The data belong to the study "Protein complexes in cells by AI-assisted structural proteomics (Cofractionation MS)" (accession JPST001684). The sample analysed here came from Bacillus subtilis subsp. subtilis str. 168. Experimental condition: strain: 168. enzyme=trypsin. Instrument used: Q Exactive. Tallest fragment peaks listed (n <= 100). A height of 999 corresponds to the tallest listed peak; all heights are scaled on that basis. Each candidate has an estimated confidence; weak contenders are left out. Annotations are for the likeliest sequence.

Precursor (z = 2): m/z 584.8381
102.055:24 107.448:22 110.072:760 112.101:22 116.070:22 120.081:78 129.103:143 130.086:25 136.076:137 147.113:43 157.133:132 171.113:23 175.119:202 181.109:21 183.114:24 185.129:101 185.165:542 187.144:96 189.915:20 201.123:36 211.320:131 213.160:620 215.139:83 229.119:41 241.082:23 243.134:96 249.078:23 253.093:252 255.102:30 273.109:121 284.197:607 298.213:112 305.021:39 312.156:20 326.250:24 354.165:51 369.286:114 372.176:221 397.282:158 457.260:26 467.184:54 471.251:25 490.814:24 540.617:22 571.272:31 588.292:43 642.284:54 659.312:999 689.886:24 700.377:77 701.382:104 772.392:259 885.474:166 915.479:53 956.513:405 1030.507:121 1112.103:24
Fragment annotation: y(1) 175.119; y(6) 659.312; y(7) 772.392; y(8) 885.474; y(9) 956.513; b(2) 213.160; b(3) 284.197; b(4) 397.282; y(6)-NH3 642.284; a(2) 185.165; a(4) 369.286; int LA-CO 157.133; int LA 185.129; int LAI 298.213; immonium E 102.055
Proposed peptide: VLAIIPSNGER
Assignment confidence: confident
Formula: C51H89N15O16 | Monoisotopic mass: 1167.6612 Da | Matched intensity: 58% | Cleavages seen: 5 of 10 | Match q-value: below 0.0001